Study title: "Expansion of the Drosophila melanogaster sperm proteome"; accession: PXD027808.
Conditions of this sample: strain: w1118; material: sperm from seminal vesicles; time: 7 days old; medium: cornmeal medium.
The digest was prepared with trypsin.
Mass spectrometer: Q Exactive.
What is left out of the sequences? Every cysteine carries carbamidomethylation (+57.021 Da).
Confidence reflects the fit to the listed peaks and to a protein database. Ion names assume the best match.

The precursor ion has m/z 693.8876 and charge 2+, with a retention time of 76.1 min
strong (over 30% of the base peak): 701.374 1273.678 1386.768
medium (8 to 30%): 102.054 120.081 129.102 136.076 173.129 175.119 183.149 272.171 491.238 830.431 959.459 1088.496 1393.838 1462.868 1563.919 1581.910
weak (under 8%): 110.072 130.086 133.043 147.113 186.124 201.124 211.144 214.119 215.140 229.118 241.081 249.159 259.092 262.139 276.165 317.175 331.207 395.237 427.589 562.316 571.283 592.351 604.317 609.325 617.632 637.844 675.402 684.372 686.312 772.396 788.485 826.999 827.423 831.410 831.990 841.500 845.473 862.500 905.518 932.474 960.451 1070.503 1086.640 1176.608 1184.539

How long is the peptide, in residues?
Residue count: 13.

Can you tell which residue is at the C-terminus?
K, lysine.

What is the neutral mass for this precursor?
Applying (m/z − 1.00728) × 2 yields 1385.761 Da.

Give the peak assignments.
147.113 (y1) | 562.316 (y6) | 675.402 (y7) | 788.485 (y8) | 1176.608 (y11) | 1273.678 (y12) | 211.144 (b2) | 129.102 (y1-H2O) | 130.086 (y1-NH3) | 183.149 (a2) | 1386.768 (precursor) | 133.043 (immonium C(cam))

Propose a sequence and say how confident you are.
1. LPCDLLILGTGSK (99%)

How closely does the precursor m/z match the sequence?
The computed m/z is 693.8867; the error is therefore +1.3 ppm.

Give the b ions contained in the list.
b2.